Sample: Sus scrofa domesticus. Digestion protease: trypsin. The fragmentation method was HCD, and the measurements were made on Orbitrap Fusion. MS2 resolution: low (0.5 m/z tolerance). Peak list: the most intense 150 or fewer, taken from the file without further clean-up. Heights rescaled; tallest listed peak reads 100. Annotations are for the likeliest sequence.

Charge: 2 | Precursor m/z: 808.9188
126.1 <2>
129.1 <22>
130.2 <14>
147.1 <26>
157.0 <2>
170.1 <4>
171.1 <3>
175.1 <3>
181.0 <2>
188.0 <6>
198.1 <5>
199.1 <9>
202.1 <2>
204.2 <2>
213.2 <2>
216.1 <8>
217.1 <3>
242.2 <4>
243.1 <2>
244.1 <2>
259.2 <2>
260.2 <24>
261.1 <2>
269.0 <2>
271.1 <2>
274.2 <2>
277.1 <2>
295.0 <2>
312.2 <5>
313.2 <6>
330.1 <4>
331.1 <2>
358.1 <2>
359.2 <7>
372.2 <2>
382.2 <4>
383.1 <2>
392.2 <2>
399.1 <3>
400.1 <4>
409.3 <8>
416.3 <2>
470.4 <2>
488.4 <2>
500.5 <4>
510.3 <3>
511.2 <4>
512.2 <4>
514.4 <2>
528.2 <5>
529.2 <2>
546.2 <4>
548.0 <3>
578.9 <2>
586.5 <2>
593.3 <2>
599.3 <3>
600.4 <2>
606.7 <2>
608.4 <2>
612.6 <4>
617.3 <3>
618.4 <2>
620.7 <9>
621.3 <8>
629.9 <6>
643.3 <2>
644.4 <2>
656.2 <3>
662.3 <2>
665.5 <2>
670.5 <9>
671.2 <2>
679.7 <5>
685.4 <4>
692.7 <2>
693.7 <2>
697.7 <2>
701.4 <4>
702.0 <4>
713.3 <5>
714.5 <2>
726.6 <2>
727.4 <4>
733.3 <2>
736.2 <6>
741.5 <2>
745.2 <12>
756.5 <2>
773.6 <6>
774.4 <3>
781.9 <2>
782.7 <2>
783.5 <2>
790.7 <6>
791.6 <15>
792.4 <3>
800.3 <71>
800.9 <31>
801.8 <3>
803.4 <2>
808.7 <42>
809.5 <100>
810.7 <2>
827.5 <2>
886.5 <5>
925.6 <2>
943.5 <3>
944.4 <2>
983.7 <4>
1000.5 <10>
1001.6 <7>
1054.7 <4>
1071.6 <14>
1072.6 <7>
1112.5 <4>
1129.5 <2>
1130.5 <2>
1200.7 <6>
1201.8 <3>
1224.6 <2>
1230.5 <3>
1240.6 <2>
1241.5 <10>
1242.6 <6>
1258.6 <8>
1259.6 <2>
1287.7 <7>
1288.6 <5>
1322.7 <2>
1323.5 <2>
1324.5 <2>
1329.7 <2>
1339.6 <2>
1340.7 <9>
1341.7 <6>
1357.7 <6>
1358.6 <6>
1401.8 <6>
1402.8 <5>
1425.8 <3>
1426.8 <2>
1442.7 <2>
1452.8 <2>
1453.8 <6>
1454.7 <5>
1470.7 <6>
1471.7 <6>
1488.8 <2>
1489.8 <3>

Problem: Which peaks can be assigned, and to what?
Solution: 147.1 y1, 260.2 y2, 359.2 y3, 488.4 y4, 773.6 y6, 886.5 y7, 1000.5 y8, 1071.6 y9, 1200.7 y10, 1287.7 y11, 1401.8 y12, 1488.8 y13, 745.2 y13(2+), 216.1 b2, 330.1 b3, 546.2 b5, 1129.5 b10, 1258.6 b11, 629.9 b11(2+), 1357.7 b12, 1470.7 b13, 129.1 y1-18, 1471.7 y13-17, 198.1 b2-18, 199.1 b2-17, 312.2 b3-18, 313.2 b3-17, 399.1 b4-18, 400.1 b4-17, 528.2 b5-18, 713.3 b7-18, 1112.5 b10-17, 1240.6 b11-18, 1241.5 b11-17, 1339.6 b12-18, 1340.7 b12-17, 1453.8 b13-17, 188.0 a2, 800.3 precursor-18(2+), 714.5 b7-18 iso1, 774.4 y6 iso1, 1001.6 y8 iso1, 1072.6 y9 iso1, 1130.5 b10 iso1, 1201.8 y10 iso1, 1242.6 b11-17 iso1, 1259.6 b11 iso1, 1288.6 y11 iso1, 1341.7 b12-17 iso1, 1358.6 b12 iso1, 1402.8 y12 iso1, 1454.7 b13-17 iso1

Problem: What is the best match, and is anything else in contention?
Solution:
* QSNSEANLREEVLK (0.99)